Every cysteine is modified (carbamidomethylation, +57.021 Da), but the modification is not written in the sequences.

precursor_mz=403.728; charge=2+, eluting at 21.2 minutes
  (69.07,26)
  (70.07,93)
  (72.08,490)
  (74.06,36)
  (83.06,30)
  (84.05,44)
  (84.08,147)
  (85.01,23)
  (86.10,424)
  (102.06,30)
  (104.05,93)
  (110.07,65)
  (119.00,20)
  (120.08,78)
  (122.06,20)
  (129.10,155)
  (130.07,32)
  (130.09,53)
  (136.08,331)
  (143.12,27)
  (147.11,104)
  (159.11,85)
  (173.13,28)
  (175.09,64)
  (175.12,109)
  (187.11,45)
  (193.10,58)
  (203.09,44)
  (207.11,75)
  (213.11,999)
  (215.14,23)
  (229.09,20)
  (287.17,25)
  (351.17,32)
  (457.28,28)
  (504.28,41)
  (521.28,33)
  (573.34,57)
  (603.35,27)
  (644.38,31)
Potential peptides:
#1 VSVGIM(+15.99)GK: 95%
Mods: oxidation on M6; Elemental formula: C34H63N9O11S; Calculated monoisotopic mass: 805.4368 Da; Explained intensity: 41%; Cleavages seen: 4 of 7; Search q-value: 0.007; Protein match: Exported protein (KsCSTR_37890, Q1Q637); Position in protein: 191-198; Precursor neutral mass: 805.441 Da; Order not shown by the fragments: V1-S2, G4-I5, M6-G7
Fragment matches: Imm-V (72.08), Imm-K-17 (84.08), Imm-L/I (86.10), Imm-M (104.05), y1-18 (129.10), y1-17 (130.09), y1 (147.11), a2 (159.11), b2 (187.11), y3-64 (287.17), y3 (351.17), y5-64 (457.28), y5 (521.28)

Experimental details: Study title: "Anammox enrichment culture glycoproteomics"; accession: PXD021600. Species listed for the study: Candidatus Kuenenia stuttgartensis and Candidatus Brocadia sapporoensis. Sample conditions: material: enrichment culture biomass. Digestion protease: trypsin. The spectra come from Q Exactive, and fragmentation was by HCD.